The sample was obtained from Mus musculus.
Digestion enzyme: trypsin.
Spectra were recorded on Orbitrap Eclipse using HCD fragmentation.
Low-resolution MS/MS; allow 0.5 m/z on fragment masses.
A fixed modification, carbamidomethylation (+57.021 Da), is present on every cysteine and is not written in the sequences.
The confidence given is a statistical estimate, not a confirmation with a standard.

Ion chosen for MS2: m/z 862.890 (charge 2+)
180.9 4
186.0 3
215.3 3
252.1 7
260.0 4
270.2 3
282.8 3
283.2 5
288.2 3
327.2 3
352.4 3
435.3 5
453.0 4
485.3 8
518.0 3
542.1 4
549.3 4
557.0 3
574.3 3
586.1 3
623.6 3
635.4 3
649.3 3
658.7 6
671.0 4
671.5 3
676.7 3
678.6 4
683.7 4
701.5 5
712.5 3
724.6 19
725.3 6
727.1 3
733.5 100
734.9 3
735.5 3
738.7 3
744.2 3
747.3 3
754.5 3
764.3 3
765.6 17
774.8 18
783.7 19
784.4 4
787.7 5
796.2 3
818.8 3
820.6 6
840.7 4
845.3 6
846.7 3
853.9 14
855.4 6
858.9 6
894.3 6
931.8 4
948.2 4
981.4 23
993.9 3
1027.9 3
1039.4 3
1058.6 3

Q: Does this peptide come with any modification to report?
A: Modifications to report: none.

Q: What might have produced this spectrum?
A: SATPANSDSESENFLR
Confidence: 0.99

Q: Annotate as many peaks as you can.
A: b3 = 260.0 | y2-18 = 270.2 | y2 = 288.2 | y3 = 435.3 | b6 = 542.1 | y4 = 549.3 | y13-18^2 = 724.6 | y13^2 = 733.5 | b8 = 744.2 | y6-18 = 747.3 | y6 = 765.6 | y14-18^2 = 774.8 | y14^2 = 783.7 | prec-18^2 = 853.9 | y7 = 894.3 | y8 = 981.4